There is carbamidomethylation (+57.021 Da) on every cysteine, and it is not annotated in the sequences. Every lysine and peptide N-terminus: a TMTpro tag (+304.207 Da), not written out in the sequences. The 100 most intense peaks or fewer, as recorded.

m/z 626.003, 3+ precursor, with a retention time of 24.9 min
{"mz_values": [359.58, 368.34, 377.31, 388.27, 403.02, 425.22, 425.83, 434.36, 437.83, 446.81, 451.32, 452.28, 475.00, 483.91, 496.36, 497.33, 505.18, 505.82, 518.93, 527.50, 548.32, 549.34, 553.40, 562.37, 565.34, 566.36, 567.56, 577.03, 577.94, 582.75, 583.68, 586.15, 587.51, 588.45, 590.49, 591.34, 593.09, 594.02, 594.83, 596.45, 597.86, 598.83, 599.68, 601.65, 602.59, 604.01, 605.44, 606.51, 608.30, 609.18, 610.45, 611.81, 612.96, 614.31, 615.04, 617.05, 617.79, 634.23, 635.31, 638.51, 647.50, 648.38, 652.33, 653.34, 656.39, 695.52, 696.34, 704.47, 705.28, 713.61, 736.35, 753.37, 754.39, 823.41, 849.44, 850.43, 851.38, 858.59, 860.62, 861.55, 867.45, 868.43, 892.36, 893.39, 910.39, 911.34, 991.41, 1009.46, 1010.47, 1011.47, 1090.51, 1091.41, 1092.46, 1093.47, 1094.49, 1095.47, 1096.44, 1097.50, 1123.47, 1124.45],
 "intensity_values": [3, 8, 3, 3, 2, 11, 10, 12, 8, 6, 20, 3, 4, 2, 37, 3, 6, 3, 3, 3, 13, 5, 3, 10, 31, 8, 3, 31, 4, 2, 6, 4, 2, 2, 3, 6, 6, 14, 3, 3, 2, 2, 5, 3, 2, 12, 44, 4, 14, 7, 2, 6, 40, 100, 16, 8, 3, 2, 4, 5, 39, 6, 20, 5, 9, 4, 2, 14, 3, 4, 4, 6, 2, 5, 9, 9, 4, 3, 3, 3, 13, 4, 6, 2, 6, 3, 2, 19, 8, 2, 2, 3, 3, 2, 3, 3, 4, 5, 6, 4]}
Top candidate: QESSSSVNTSNK
Estimated confidence: confident
Calculated monoisotopic mass: 1874.9831 Da; Share of listed intensity explained: 59%; Bonds covered: 8 of 11; Protein's organism: Homo sapiens; Residues the ladder does not order: Q1-S3
Ions assigned: 434.36 = y5^2 or y1-17, 451.32 = y1, 452.28 = y1+i, 496.36 = b7-18^2, 548.32 = y2-17, 549.34 = y2-17+i, 562.37 = b2 or b8^2, 565.34 = y2, 566.36 = y2+i, 604.01 = b9-18^2, 605.44 = y9-18^2, 612.96 = b9^2, 614.31 = y9^2, 647.50 = b10-18^2, 652.33 = y3, 653.34 = y3+i, 656.39 = b10^2, 704.47 = b11-18^2, 753.37 = y4, 754.39 = y4+i, 823.41 = b5, 849.44 = y5-18, 867.45 = y5, 868.43 = y5+i, 910.39 = b6, 911.34 = b6+i, 1009.46 = b7, 1010.47 = b7+i

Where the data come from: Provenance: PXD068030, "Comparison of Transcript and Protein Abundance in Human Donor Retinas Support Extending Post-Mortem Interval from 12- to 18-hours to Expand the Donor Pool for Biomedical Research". The sample comes from Homo sapiens. Sample details: material: retina (macular punch inferior to fovea); mixed in multiplex: post-mortem interval 12 h and 18 h, 7 donors; fraction: high pH fraction 20% acetonitrile. The peptides result from digestion with trypsin. How were the spectra acquired? On Orbitrap Eclipse, using CID. Fragment tolerance: 0.5 m/z.